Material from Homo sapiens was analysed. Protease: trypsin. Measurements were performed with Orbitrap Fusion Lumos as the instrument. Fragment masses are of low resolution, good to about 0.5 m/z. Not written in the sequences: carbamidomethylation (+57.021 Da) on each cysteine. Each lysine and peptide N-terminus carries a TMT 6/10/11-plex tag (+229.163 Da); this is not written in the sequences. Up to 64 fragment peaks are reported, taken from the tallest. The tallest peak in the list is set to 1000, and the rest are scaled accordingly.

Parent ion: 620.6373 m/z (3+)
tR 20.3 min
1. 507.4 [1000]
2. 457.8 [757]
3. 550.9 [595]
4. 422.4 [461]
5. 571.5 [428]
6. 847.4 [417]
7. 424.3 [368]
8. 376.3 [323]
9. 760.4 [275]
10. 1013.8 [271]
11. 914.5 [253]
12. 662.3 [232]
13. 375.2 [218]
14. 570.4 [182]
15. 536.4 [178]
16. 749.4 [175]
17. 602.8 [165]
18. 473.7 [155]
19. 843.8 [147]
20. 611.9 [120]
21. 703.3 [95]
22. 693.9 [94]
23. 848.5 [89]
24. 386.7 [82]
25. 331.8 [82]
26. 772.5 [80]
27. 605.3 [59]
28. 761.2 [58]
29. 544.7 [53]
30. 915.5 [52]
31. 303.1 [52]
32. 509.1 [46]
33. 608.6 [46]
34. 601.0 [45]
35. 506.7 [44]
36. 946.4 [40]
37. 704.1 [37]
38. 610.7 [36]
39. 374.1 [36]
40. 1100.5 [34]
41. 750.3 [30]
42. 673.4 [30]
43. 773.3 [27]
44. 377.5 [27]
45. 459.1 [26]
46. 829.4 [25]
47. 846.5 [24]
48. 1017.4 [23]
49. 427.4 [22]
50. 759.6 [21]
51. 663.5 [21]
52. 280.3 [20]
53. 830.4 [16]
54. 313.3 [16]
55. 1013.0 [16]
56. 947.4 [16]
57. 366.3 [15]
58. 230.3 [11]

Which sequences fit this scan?
1) EEAGGVAAVSGS[Phospho]CK 0.99

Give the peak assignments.
y3-H3PO4²⁺: 303.1
y4-H3PO4²⁺: 331.8
y5-H3PO4²⁺: 375.2
y1: 376.3
y1 M+1: 377.5
b7²⁺: 422.4
y5²⁺: 424.3
b8²⁺: 457.8
y6²⁺: 473.7
b9²⁺: 507.4
y2: 536.4
b10²⁺: 550.9
b11-H2O²⁺: 570.4
y3-H3PO4: 605.3
y4-H3PO4: 662.3
y4-H3PO4 M+1: 663.5
b5: 673.4
b13-H3PO4²⁺: 693.9
y3: 703.3
y3 M+1: 704.1
y5-H3PO4: 749.4
y5-H3PO4 M+1: 750.3
y4: 760.4
y4 M+1: 761.2
b6: 772.5
b6 M+1: 773.3
y5-H2O: 829.4
y5: 847.4
b8: 914.5
b8 M+1: 915.5
y6: 946.4
y6 M+1: 947.4
y7: 1017.4
b10: 1100.5